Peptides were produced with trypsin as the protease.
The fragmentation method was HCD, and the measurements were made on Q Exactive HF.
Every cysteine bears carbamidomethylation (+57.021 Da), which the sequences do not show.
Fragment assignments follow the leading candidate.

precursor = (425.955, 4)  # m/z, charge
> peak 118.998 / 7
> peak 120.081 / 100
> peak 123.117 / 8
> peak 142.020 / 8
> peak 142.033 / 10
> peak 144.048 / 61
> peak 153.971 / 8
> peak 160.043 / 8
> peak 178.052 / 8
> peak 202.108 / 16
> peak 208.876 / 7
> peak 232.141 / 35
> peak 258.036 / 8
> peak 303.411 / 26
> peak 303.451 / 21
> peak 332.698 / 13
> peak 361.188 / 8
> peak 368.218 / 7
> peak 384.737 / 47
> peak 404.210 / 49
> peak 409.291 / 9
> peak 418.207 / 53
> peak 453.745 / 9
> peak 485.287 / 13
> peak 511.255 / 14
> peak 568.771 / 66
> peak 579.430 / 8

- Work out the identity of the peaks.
  y2: 232.141
y3: 361.188
y4: 418.207
b7++: 404.210
b8++: 453.745
b9++: 511.255
b10++: 568.771
imm F: 120.081

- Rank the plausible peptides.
  GLRVEHDVDDFGEGR
Conf.: confident
Not ruled out: none

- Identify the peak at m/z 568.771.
  The signal at m/z 568.771 is annotated b10++: the first 10 residues (GLRVEHDVDD), charge 2+.